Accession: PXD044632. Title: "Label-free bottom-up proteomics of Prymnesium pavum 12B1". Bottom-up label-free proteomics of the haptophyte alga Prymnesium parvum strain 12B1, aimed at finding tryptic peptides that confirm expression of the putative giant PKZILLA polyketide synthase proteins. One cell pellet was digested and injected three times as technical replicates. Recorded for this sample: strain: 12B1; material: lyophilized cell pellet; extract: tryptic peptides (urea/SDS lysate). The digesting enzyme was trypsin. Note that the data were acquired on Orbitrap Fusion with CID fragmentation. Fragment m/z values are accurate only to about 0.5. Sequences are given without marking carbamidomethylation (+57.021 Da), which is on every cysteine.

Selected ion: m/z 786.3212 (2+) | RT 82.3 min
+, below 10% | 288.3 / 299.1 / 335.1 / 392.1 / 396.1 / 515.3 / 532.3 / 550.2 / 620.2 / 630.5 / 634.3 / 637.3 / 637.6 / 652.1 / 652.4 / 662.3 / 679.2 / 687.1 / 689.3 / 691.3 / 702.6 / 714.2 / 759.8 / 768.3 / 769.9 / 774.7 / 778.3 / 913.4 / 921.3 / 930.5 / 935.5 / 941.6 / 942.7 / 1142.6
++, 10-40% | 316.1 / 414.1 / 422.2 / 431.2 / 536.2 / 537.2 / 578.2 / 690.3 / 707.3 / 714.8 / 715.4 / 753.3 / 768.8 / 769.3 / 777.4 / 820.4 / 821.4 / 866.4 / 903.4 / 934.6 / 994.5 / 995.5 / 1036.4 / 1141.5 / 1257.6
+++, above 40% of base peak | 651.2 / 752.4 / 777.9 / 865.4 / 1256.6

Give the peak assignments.
288.3 [a2] | 299.1 [b2-17] | 316.1 [b2] | 335.1 [y2] | 414.1 [b3-17] | 422.2 [y3] | 431.2 [b3] | 536.2 [y4] | 537.2 [y4+i] | 550.2 [a4] | 578.2 [b4] | 634.3 [y5-17] | 651.2 [y5] | 652.1 [y5+i] | 679.2 [a5] | 689.3 [b5-18] | 690.3 [b5-17] | 691.3 [b5-17+i] | 707.3 [b5] | 752.4 [y6] | 753.3 [y6+i] | 777.4 [prec-18^2] | 820.4 [b6] | 821.4 [b6+i] | 865.4 [y7] | 866.4 [y7+i] | 903.4 [b7-18] | 921.3 [b7] | 994.5 [y8] | 995.5 [y8+i] | 1036.4 [b8] | 1141.5 [y9] | 1142.6 [y9+i] | 1256.6 [y10] | 1257.6 [y10+i]

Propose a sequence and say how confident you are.
- WEDFELTDNSCR [almost certain, 99%]

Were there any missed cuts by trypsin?
No missed cleavages.

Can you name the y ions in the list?
y2, y3, y4, y5, y6, y7, y8, y9 and y10.

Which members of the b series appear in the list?
b2, b3, b4, b5, b6, b7 and b8.

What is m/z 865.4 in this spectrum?
m/z 865.4 corresponds to y7, i.e. the last 7 residues (LTDNSCR), charge 1+.